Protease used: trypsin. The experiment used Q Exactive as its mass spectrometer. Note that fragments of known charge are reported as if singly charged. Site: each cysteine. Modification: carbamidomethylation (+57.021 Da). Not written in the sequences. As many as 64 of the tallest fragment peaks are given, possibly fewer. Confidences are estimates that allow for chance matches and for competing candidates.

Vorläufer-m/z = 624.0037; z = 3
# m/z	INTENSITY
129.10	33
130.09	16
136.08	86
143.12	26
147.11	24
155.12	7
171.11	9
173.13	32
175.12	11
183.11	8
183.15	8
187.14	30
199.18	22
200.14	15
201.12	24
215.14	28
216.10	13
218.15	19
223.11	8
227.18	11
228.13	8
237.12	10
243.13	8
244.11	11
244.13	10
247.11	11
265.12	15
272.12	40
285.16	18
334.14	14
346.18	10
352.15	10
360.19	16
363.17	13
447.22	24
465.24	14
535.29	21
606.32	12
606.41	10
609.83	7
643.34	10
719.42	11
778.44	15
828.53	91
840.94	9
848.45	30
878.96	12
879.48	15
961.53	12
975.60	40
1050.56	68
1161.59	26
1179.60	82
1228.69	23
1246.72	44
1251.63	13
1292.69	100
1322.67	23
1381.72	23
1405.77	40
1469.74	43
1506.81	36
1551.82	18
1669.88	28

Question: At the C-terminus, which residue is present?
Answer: Lysine (K).

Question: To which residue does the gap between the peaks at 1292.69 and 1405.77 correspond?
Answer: The spacing comes out at 113.08. That corresponds to leucine or isoleucine (L/I), residue mass 113.08.

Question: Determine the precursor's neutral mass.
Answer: Result 1868.989 Da; calc: (m/z − 1.00728) × 3.

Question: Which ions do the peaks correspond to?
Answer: {"y1-H2O": 129.10, "y1-NH3": 130.09, "Y immonium": 136.08, "y1": 147.11, "a2": 173.13, "b2-H2O": 183.11, "int(TI-CO)": 187.14, "int(II-CO)": 199.18, "y2-H2O": 200.14, "b2": 201.12, "int(TI)": 215.14, "int(NT)": 216.10, "y2": 218.15, "int(II)": 227.18, "int(YT-CO)": 237.12, "int(IE)": 243.13, "int(DK)": 244.13, "int(YT-H2O)": 247.11, "int(YT)": 265.12, "int(SYT-H2O)": 334.14, "b3-H2O": 346.18, "int(SYT)": 352.15, "b4-H2O": 447.22, "b4": 465.24, "y7": 778.44, "y16^2": 878.96, "y10": 1050.56, "y11-H2O": 1161.59, "y11": 1179.60, "y12": 1292.69, "y13": 1405.77, "y14": 1506.81, "y15": 1669.88}

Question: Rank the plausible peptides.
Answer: {"LSYTIIEGNTGDKFLAK": 0.99}

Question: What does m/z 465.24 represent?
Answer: What appears at m/z 465.24 is b4, namely the first 4 residues (LSYT), charge 1+.

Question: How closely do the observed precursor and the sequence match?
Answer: Calculated m/z 624.0034 implies an error of +0.5 ppm.